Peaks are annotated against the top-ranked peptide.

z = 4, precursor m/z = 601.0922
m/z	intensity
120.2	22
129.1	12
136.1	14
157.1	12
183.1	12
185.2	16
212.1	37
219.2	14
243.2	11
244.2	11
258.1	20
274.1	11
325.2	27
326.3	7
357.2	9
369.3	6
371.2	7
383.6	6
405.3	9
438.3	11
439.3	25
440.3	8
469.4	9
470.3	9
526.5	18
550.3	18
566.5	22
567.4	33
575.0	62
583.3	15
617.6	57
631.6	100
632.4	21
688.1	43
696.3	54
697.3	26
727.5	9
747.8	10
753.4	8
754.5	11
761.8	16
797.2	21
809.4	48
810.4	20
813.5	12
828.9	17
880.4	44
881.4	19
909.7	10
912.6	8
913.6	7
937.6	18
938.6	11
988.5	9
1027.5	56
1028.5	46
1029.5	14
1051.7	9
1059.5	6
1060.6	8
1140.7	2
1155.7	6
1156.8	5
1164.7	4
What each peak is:
ion	m/z
b11++	631.6
b10++	575.0
y8	1027.5
y5	696.3
y6	809.4
y8 isotope	1028.5
y7	880.4
b12++	688.1
y4	567.4
y5 isotope	697.3
y3	439.3
immonium F	120.2
b14++	797.2
y2-H2O	258.1
y6 isotope	810.4
y7 isotope	881.4
b8	937.6
a2 or b3++	185.2
b13++	761.8
immonium Y	136.1
y1-H2O	129.1
b8 isotope	938.6
b8++	469.4
y6++	405.3
b6	727.5
y3 isotope	440.3
b3	369.3
b10+++	383.6
y9	1140.7
Call: VLRETKPIPNLIFAIEQYEK, probability 0.99
Formula: C112H181N27O31 | Theoretical neutral mass: 2400.3417 Da | Precursor error: -0.8 ppm | Organism: Homo sapiens

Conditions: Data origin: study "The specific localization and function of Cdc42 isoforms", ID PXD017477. The biological material was derived from Homo sapiens. Recorded for this sample: strain: HEK; material: cell lysate; extract: GFP-Trap immunoprecipitation, on-bead trypsin/LysC digest; time: 2 days after transfection. Protease used: trypsin. Run on Orbitrap Fusion, fragmented with HCD. Fragment masses are of low resolution, good to about 0.5 m/z.